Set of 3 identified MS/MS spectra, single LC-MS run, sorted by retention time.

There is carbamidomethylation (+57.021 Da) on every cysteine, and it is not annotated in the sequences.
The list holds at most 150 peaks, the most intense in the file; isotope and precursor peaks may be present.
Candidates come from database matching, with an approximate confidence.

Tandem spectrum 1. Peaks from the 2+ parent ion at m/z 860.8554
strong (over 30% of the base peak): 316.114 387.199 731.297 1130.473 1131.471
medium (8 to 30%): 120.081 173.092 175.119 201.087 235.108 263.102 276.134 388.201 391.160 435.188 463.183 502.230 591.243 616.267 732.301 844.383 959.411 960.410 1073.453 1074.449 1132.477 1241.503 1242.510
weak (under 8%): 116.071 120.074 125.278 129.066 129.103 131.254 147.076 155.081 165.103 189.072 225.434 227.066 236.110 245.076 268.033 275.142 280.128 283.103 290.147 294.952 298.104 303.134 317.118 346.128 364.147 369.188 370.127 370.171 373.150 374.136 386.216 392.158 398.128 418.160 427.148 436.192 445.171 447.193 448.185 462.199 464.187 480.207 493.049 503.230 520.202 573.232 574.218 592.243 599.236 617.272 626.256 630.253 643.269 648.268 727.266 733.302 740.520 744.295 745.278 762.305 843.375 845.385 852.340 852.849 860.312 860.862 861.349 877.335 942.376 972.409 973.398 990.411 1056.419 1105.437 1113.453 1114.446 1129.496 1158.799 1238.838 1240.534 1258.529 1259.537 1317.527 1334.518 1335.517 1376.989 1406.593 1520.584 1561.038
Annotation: 175.119 y1 +R | 290.147 y2 +N(+0.98) | 387.199 y3 +P | 502.230 y4 +D | 616.267 y5 +N | 731.297 y6 +D | 844.383 y7 +L | 959.411 y8 +D | 480.207 y8^2+ | 1073.453 y9 +N | 1130.473 y10 +G | 1258.529 y11 +Q | 201.087 b2 +AE | 316.114 b3 +D | 463.183 b4 +F | 591.243 b5 +Q | 648.268 b6 +G | 762.305 b7 +N | 877.335 b8 +D | 990.411 b9 +L | 1105.437 b10 +D | 1334.518 b12 +ND | 369.188 y3-H2O | 370.171 y3-NH3 | 599.236 y5-NH3 | 942.376 y8-NH3 | 1056.419 y9-NH3 | 1113.453 y10-NH3 | 1240.534 y11-H2O | 1241.503 y11-NH3 | 298.104 b3-H2O | 445.171 b4-H2O | 573.232 b5-H2O | 574.218 b5-NH3 | 630.253 b6-H2O | 744.295 b7-H2O | 745.278 b7-NH3 | 972.409 b9-H2O | 973.398 b9-NH3 | 173.092 a2 | 435.188 a4 | 852.340 precursor-NH3^2+ | 860.862 precursor^2+ | 227.066 int. ED-H2O | 235.108 int. DF-CO | 245.076 int. ED | 263.102 int. DF | 276.134 int. FQ | 391.160 int. DFQ | 448.185 int. DFQG | 520.202 int. EDFQ | 120.081 immonium F | 236.110 int. DF-CO M+1 | 317.118 b3 M+1 | 388.201 y3 M+1 | 436.192 a4 M+1 | 464.187 b4 M+1 | 503.230 y4 M+1 | 592.243 b5 M+1 | 617.272 y5 M+1 | 732.301 y6 M+1 | 733.302 y6 M+2 | 845.385 y7 M+1 | 960.410 y8 M+1 | 1074.449 y9 M+1 | 1131.471 y10 M+1 | 1132.477 y10 M+2 | 1242.510 y11-NH3 M+1 | 1259.537 y11 M+1 | 1335.517 b12 M+1
Assignment: AEDFQGNDLDNDPN(+0.98)R, 99%

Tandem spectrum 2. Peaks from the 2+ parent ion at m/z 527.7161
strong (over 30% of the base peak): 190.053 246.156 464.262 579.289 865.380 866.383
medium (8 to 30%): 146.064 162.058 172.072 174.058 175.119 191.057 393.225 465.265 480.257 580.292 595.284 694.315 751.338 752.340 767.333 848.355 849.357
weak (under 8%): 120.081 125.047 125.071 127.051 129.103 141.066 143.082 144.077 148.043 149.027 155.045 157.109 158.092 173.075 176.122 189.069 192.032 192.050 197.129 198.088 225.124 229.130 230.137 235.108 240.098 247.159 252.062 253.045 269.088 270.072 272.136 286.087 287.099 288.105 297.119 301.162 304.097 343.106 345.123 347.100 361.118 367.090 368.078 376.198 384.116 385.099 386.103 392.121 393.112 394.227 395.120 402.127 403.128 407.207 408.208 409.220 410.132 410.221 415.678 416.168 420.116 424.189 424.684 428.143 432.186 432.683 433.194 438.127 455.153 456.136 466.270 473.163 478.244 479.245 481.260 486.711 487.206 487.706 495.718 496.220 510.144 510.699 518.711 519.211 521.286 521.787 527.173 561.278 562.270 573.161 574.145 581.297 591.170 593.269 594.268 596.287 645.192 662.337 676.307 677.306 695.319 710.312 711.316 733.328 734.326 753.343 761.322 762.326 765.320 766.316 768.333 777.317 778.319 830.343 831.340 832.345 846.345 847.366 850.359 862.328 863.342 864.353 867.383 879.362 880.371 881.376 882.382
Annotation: 175.119 y1 +R | 246.156 y2 +A | 393.225 y3 +F | 464.262 y4 +A | 579.289 y5 +D | 694.315 y6 +D | 751.338 y7 +G | 865.380 y8 +N | 433.194 y8^2+ | 190.053 b1 +(+42.01)-M(+15.99) | 304.097 b2 +N | 361.118 b3 +G | 591.170 b5 +DD | 157.109 y1-H2O | 158.092 y1-NH3 | 229.130 y2-NH3 | 376.198 y3-NH3 | 561.278 y5-H2O | 676.307 y6-H2O | 733.328 y7-H2O | 847.366 y8-H2O | 848.355 y8-NH3 | 424.189 y8-H2O^2+ | 424.684 y8-NH3^2+ | 240.098 b2-CH4SO | 286.087 b2-H2O | 297.119 b3-CH4SO | 343.106 b3-H2O | 527.173 b5-CH4SO | 573.161 b5-H2O | 574.145 b5-NH3 | 162.058 a1 | 495.718 precursor-CH4SO^2+ | 518.711 precursor-H2O^2+ | 144.077 int. NG-CO | 172.072 int. NG | 287.099 int. NGD | 402.127 int. NGDD | 120.081 immonium F | 173.075 int. NG M+1 | 176.122 y1 M+1 | 191.057 b1 M+1 | 247.159 y2 M+1 | 394.227 y3 M+1 | 403.128 int. NGDD M+1 | 465.265 y4 M+1 | 466.270 y4 M+2 | 496.220 precursor-CH4SO^2+ M+1 | 519.211 precursor-H2O^2+ M+1 | 580.292 y5 M+1 | 581.297 y5 M+2 | 695.319 y6 M+1 | 734.326 y7-H2O M+1 | 752.340 y7 M+1 | 753.343 y7 M+2 | 849.357 y8-NH3 M+1 | 850.359 y8-NH3 M+2 | 866.383 y8 M+1 | 867.383 y8 M+2
Assignment: (+42.01)-M(+15.99)NGDDAFAR, 99%

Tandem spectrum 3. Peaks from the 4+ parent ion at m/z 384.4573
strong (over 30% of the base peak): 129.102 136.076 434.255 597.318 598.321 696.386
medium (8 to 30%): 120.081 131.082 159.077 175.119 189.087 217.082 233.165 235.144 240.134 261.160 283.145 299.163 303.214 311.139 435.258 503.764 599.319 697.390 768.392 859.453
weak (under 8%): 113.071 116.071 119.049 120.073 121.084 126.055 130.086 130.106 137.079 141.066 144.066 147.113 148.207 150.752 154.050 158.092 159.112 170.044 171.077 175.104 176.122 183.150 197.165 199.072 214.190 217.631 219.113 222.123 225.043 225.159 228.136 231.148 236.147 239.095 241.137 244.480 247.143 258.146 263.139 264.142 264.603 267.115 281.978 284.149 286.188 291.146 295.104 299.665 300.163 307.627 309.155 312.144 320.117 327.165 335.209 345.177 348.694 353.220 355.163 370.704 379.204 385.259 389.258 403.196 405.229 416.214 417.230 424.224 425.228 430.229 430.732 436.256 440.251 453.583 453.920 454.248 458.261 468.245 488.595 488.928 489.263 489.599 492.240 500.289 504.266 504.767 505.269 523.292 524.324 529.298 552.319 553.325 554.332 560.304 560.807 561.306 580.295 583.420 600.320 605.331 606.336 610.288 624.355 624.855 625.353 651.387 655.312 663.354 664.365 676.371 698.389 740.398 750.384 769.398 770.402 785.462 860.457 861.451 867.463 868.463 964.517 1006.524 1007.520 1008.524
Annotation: 175.119 y1 +R | 303.214 y2 +K | 434.255 y3 +M | 217.631 y3^2+ | 597.318 y4 +Y | 299.163 y4^2+ | 696.386 y5 +V | 348.694 y5^2+ | 859.453 y6 +Y | 430.229 y6^2+ | 1006.524 y7 +F | 503.764 y7^2+ | 560.304 y8^2+ +I | 624.355 y9^2+ +K | 488.595 y11^3+ +SE | 159.077 b2 +AS | 416.214 b4 +EK | 529.298 b5 +I | 676.371 b6 +F | 158.092 y1-NH3 | 286.188 y2-NH3 | 417.230 y3-NH3 | 580.295 y4-NH3 | 141.066 b2-H2O | 131.082 a2 | 189.087 int. SE-CO | 199.072 int. SE-H2O | 217.082 int. SE | 233.165 int. IF-CO | 235.144 int. YV-CO | 240.134 int. EK-H2O | 258.146 int. EK | 261.160 int. IF | 263.139 int. YV | 283.145 int. FY-CO | 311.139 int. FY | 327.165 int. SEK-H2O | 345.177 int. SEK | 389.258 int. KIF | 424.224 int. IFY | 458.261 int. SEKI | 523.292 int. IFYV | 552.319 int. KIFY | 120.081 immonium F | 136.076 immonium Y | 121.084 immonium F M+1 | 137.079 immonium Y M+1 | 176.122 y1 M+1 | 236.147 int. YV-CO M+1 | 241.137 int. EK-H2O M+1 | 264.142 int. YV M+1 | 284.149 int. FY-CO M+1 | 299.665 y4^2+ M+1 | 312.144 int. FY M+1 | 425.228 int. IFY M+1 | 430.732 y6^2+ M+1 | 435.258 y3 M+1 | 488.928 y11^3+ M+1 | 489.263 y11^3+ M+2 | 489.599 y11^3+ M+3 | 504.266 y7^2+ M+1 | 504.767 y7^2+ M+2 | 505.269 y7^2+ M+3 | 553.325 int. KIFY M+1 | 560.807 y8^2+ M+1 | 561.306 y8^2+ M+2 | 598.321 y4 M+1 | 624.855 y9^2+ M+1 | 625.353 y9^2+ M+2 | 697.390 y5 M+1 | 698.389 y5 M+2 | 860.457 y6 M+1 | 1007.520 y7 M+1 | 1008.524 y7 M+2
Assignment: ASEKIFYVYMKR, 99%

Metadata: Sample species: Homo sapiens. The digesting enzyme was trypsin. MS/MS fragmentation: HCD.